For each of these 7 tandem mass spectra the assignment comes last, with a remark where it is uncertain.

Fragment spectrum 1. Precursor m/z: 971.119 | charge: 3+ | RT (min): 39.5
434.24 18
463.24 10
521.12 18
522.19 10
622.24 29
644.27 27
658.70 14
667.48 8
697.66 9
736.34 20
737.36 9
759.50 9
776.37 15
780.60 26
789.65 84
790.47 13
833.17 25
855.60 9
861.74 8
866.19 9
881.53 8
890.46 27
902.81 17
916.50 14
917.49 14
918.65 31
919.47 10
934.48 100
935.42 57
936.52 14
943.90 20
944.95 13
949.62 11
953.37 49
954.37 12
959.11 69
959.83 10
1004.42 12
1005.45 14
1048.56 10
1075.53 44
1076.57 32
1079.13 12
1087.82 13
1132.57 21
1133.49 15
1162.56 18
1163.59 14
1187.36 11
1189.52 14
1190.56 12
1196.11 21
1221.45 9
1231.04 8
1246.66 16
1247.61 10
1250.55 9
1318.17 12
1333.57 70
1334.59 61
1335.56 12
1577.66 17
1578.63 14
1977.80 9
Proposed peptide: (tmtpro)-ASPSENNAGGGSPSSGSGGNPTNTSGTTR with an M+1 precursor 95%
Annotation:
434.24 18 y4
463.24 10 b2
521.12 18 none
522.19 10 none
622.24 29 y6
644.27 27 none
658.70 14 none
667.48 8 b12(2+)
697.66 9 y15(2+)
736.34 20 y7
737.36 9 y7+i
759.50 9 b14(2+)
776.37 15 b5
780.60 26 none
789.65 84 y17(2+)
790.47 13 none
833.17 25 y18(2+)
855.60 9 none
861.74 8 y19(2+)
866.19 9 none
881.53 8 none
890.46 27 b6
902.81 17 none
916.50 14 y9-H2O
917.49 14 y9-NH3
918.65 31 y21(2+)
919.47 10 none
934.48 100 y9
935.42 57 y9+i
936.52 14 none
943.90 20 none
944.95 13 none
949.62 11 none
953.37 49 none
954.37 12 none
959.11 69 none
959.83 10 none
1004.42 12 b7
1005.45 14 none
1048.56 10 y10
1075.53 44 b8
1076.57 32 b8+i
1079.13 12 b22-H2O(2+)
1087.82 13 none
1132.57 21 b9
1133.49 15 b9+i
1162.56 18 y12
1163.59 14 y12+i
1187.36 11 none
1189.52 14 b10
1190.56 12 b10+i
1196.11 21 none
1221.45 9 none
1231.04 8 none
1246.66 16 b11
1247.61 10 b11+i
1250.55 9 none
1318.17 12 b27(2+)
1333.57 70 b12
1334.59 61 b12+i
1335.56 12 none
1577.66 17 y17
1578.63 14 y17+i
1977.80 9 none

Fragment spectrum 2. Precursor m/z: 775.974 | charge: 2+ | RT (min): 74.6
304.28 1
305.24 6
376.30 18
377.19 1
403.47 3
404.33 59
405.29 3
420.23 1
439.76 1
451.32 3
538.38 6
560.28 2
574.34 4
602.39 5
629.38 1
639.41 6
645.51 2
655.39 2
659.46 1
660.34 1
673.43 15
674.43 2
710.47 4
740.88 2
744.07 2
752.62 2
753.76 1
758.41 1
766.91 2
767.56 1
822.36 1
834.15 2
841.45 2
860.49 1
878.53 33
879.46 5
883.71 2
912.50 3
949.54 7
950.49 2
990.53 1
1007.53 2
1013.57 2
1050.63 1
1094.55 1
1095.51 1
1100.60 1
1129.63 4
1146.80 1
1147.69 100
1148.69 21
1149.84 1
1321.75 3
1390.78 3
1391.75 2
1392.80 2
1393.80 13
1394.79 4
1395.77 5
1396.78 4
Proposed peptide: (tmtpro)-VPTAPAATSK(tmtpro) 99%
Annotation:
304.28 1 none
305.24 6 none
376.30 18 a1
377.19 1 none
403.47 3 none
404.33 59 b1
405.29 3 b1+i
420.23 1 none
439.76 1 none
451.32 3 y1
538.38 6 y2
560.28 2 none
574.34 4 none
602.39 5 b3
629.38 1 none
639.41 6 y3
645.51 2 a4
655.39 2 b4-H2O
659.46 1 none
660.34 1 none
673.43 15 b4
674.43 2 b4+i
710.47 4 y4
740.88 2 none
744.07 2 none
752.62 2 none
753.76 1 none
758.41 1 none
766.91 2 precursor-H2O(2+)
767.56 1 none
822.36 1 none
834.15 2 none
841.45 2 none
860.49 1 none
878.53 33 y6
879.46 5 y6+i
883.71 2 none
912.50 3 b7
949.54 7 y7
950.49 2 y7+i
990.53 1 none
1007.53 2 none
1013.57 2 b8
1050.63 1 none
1094.55 1 none
1095.51 1 none
1100.60 1 b9
1129.63 4 y9-H2O
1146.80 1 none
1147.69 100 y9
1148.69 21 y9+i
1149.84 1 none
1321.75 3 none
1390.78 3 none
1391.75 2 none
1392.80 2 none
1393.80 13 none
1394.79 4 none
1395.77 5 none
1396.78 4 none

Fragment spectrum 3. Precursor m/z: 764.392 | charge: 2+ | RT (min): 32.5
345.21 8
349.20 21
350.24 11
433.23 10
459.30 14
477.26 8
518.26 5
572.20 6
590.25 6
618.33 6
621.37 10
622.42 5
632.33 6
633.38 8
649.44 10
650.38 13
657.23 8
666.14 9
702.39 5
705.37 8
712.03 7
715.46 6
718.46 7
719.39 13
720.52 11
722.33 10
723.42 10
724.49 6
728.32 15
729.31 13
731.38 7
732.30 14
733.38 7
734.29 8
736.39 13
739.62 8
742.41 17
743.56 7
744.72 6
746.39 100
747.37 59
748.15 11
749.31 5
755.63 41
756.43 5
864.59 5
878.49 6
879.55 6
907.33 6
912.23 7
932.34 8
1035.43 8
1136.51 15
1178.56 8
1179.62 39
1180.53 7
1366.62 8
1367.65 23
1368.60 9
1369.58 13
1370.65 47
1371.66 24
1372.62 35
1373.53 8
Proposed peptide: (tmtpro)-STGATGVNADSSR with an M+1 precursor 60%; or (tmtpro)-STGATGVN(deam)ADSSR 10%
Annotation (best match):
345.21 8 none
349.20 21 y3
350.24 11 none
433.23 10 none
459.30 14 none
477.26 8 none
518.26 5 y5-NH3
572.20 6 none
590.25 6 none
618.33 6 none
621.37 10 b4
622.42 5 b4+i
632.33 6 y6-NH3
633.38 8 none
649.44 10 y6
650.38 13 none
657.23 8 none
666.14 9 none
702.39 5 none
705.37 8 b5-NH3
712.03 7 none
715.46 6 none
718.46 7 none
719.39 13 none
720.52 11 none
722.33 10 b5
723.42 10 none
724.49 6 none
728.32 15 none
729.31 13 none
731.38 7 y7-NH3
732.30 14 none
733.38 7 none
734.29 8 none
736.39 13 none
739.62 8 none
742.41 17 none
743.56 7 none
744.72 6 none
746.39 100 none
747.37 59 none
748.15 11 none
749.31 5 none
755.63 41 none
756.43 5 none
864.59 5 none
878.49 6 b7
879.55 6 none
907.33 6 none
912.23 7 none
932.34 8 none
1035.43 8 none
1136.51 15 none
1178.56 8 b10
1179.62 39 none
1180.53 7 none
1366.62 8 none
1367.65 23 none
1368.60 9 none
1369.58 13 none
1370.65 47 none
1371.66 24 none
1372.62 35 none
1373.53 8 none

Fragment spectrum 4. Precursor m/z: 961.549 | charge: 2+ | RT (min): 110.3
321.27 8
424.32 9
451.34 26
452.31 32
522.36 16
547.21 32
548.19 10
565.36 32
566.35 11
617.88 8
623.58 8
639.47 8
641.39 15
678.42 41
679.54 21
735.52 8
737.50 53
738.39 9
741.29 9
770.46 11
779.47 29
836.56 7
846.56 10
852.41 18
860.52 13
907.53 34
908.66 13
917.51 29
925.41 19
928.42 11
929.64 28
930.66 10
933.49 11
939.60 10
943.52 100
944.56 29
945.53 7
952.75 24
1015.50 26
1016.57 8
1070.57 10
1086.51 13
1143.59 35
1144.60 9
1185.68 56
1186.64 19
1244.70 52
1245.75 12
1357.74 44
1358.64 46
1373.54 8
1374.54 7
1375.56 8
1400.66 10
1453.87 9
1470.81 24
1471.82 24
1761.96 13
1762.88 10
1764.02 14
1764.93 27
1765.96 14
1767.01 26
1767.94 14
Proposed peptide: (tmtpro)-FLLTGAYDNTAK(tmtpro) 99%
Annotation:
321.27 8 none
424.32 9 a1
451.34 26 y1
452.31 32 b1
522.36 16 y2
547.21 32 b2-H2O
548.19 10 b2-H2O+i
565.36 32 b2
566.35 11 b2+i
617.88 8 none
623.58 8 y3
639.47 8 none
641.39 15 none
678.42 41 b3
679.54 21 none
735.52 8 none
737.50 53 y4
738.39 9 y4+i
741.29 9 none
770.46 11 none
779.47 29 b4
836.56 7 b5
846.56 10 none
852.41 18 y5
860.52 13 none
907.53 34 b6
908.66 13 b6+i
917.51 29 none
925.41 19 none
928.42 11 none
929.64 28 none
930.66 10 none
933.49 11 none
939.60 10 none
943.52 100 none
944.56 29 none
945.53 7 none
952.75 24 precursor-H2O(2+)
1015.50 26 y6
1016.57 8 y6+i
1070.57 10 b7
1086.51 13 y7
1143.59 35 y8
1144.60 9 y8+i
1185.68 56 b8
1186.64 19 b8+i
1244.70 52 y9
1245.75 12 y9+i
1357.74 44 y10
1358.64 46 y10+i
1373.54 8 none
1374.54 7 none
1375.56 8 none
1400.66 10 b10
1453.87 9 b11-H2O or y11-NH3
1470.81 24 y11
1471.82 24 b11
1761.96 13 none
1762.88 10 none
1764.02 14 none
1764.93 27 none
1765.96 14 none
1767.01 26 none
1767.94 14 none

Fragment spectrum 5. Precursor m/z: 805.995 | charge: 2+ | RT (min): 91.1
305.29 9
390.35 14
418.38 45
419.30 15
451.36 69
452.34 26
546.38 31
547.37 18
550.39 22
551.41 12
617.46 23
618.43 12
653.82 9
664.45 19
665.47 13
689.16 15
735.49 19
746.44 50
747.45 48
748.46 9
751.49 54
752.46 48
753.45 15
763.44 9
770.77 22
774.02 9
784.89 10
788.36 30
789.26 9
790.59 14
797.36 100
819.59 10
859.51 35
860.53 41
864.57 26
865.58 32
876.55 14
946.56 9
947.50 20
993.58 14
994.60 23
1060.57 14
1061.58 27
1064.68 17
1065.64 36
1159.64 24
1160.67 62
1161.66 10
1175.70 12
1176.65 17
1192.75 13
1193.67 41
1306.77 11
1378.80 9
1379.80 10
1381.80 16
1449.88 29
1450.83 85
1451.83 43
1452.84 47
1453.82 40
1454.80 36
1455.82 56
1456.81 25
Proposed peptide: (tmtpro)-LQAEISNVK(tmtpro) with an M+1 precursor 99%
Annotation:
305.29 9 none
390.35 14 a1
418.38 45 b1
419.30 15 b1+i
451.36 69 y1
452.34 26 y1+i
546.38 31 b2
547.37 18 none
550.39 22 y2
551.41 12 none
617.46 23 b3
618.43 12 b3+i
653.82 9 none
664.45 19 y3
665.47 13 none
689.16 15 none
735.49 19 none
746.44 50 b4
747.45 48 none
748.46 9 none
751.49 54 y4
752.46 48 none
753.45 15 none
763.44 9 none
770.77 22 none
774.02 9 none
784.89 10 none
788.36 30 none
789.26 9 none
790.59 14 none
797.36 100 none
819.59 10 none
859.51 35 b5
860.53 41 none
864.57 26 y5
865.58 32 none
876.55 14 none
946.56 9 b6
947.50 20 none
993.58 14 y6
994.60 23 none
1060.57 14 b7
1061.58 27 none
1064.68 17 y7
1065.64 36 none
1159.64 24 b8
1160.67 62 none
1161.66 10 none
1175.70 12 y8-NH3
1176.65 17 none
1192.75 13 y8
1193.67 41 none
1306.77 11 none
1378.80 9 none
1379.80 10 none
1381.80 16 none
1449.88 29 none
1450.83 85 none
1451.83 43 none
1452.84 47 none
1453.82 40 none
1454.80 36 none
1455.82 56 none
1456.81 25 none

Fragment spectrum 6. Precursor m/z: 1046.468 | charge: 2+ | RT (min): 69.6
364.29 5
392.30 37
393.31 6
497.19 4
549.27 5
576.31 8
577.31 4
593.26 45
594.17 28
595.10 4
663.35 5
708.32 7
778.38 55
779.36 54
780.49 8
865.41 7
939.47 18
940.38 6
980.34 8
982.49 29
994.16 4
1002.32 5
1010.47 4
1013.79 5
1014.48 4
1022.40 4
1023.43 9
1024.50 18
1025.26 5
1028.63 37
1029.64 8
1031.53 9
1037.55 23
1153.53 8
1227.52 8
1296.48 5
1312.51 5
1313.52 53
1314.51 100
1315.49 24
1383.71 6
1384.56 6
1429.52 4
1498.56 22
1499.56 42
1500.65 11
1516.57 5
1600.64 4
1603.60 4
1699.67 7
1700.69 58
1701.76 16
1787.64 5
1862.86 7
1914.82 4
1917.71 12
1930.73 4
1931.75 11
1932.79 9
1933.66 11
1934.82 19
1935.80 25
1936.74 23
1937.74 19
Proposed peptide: (tmtpro)-SPSSDSWTC(cam)ADTSTER with an M+1 precursor 99%
Annotation:
364.29 5 a1
392.30 37 b1
393.31 6 b1+i
497.19 4 none
549.27 5 none
576.31 8 b3
577.31 4 none
593.26 45 y5
594.17 28 none
595.10 4 none
663.35 5 b4
708.32 7 y6
778.38 55 b5
779.36 54 y7
780.49 8 y7+i
865.41 7 b6
939.47 18 y8
940.38 6 y8+i
980.34 8 none
982.49 29 none
994.16 4 none
1002.32 5 none
1010.47 4 none
1013.79 5 none
1014.48 4 none
1022.40 4 y9-H2O
1023.43 9 y9-NH3 or a7
1024.50 18 none
1025.26 5 none
1028.63 37 none
1029.64 8 none
1031.53 9 none
1037.55 23 none
1153.53 8 none
1227.52 8 none
1296.48 5 y11-NH3
1312.51 5 b9
1313.52 53 y11
1314.51 100 none
1315.49 24 none
1383.71 6 b10
1384.56 6 b10+i
1429.52 4 none
1498.56 22 b11 or y13-NH3
1499.56 42 none
1500.65 11 none
1516.57 5 none
1600.64 4 none
1603.60 4 none
1699.67 7 y15
1700.69 58 none
1701.76 16 none
1787.64 5 b14
1862.86 7 none
1914.82 4 none
1917.71 12 none
1930.73 4 none
1931.75 11 none
1932.79 9 none
1933.66 11 none
1934.82 19 none
1935.80 25 none
1936.74 23 none
1937.74 19 none

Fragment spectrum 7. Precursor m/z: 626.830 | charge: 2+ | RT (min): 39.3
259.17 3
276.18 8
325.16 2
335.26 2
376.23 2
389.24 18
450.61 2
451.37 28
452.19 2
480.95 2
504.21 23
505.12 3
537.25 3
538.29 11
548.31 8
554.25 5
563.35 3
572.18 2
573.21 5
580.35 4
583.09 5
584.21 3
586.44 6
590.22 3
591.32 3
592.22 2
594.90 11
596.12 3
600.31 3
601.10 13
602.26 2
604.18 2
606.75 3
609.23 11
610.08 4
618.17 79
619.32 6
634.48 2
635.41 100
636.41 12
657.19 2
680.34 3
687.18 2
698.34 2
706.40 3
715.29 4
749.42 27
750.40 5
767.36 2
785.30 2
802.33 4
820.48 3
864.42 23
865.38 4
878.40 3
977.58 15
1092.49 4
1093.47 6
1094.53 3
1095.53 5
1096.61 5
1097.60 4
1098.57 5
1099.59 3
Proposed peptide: M(ox)QLDNPSK(tmtpro) 99%
Annotation:
259.17 3 b2-NH3
276.18 8 b2
325.16 2 none
335.26 2 none
376.23 2 none
389.24 18 b3
450.61 2 none
451.37 28 y1
452.19 2 y1+i
480.95 2 none
504.21 23 b4
505.12 3 b4+i
537.25 3 none
538.29 11 y2
548.31 8 none
554.25 5 none
563.35 3 none
572.18 2 none
573.21 5 none
580.35 4 none
583.09 5 none
584.21 3 none
586.44 6 none
590.22 3 none
591.32 3 none
592.22 2 none
594.90 11 none
596.12 3 none
600.31 3 b5-H2O
601.10 13 b5-NH3
602.26 2 b5-NH3+i
604.18 2 none
606.75 3 none
609.23 11 none
610.08 4 none
618.17 79 none
619.32 6 none
634.48 2 none
635.41 100 y3
636.41 12 y3+i
657.19 2 none
680.34 3 none
687.18 2 none
698.34 2 b6-NH3
706.40 3 none
715.29 4 b6
749.42 27 y4
750.40 5 y4+i
767.36 2 none
785.30 2 b7-NH3
802.33 4 b7
820.48 3 none
864.42 23 y5
865.38 4 y5+i
878.40 3 none
977.58 15 y6
1092.49 4 none
1093.47 6 none
1094.53 3 none
1095.53 5 none
1096.61 5 none
1097.60 4 none
1098.57 5 none
1099.59 3 none

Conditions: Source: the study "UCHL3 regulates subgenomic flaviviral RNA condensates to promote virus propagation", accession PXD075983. The sample analysed here came from Homo sapiens. The study asks which host proteins associate with Zika virus subgenomic flaviviral RNA (sfRNA) during infection. HEK293 cells expressing a BoxB-tagged sfRNA or a control RNA motif together with the BASU biotin ligase were infected with Zika virus or mock-infected, and biotinylated proteins were captured on streptavidin and quantified by isobaric-labelled LC-MS/MS. Sample details: strain: HEK293; material: streptavidin pulldown of cell lysate; extract: biotinylated proteins (BASU proximity labelling, streptavidin enrichment); mixed conditions: ZIKV sfRNA-BoxB or control RNA motif, Zika virus or mock infection. Digestion protease: trypsin. Spectra were recorded on Q Exactive HF using CID fragmentation. The fragment scans are low resolution (about ±0.5 m/z).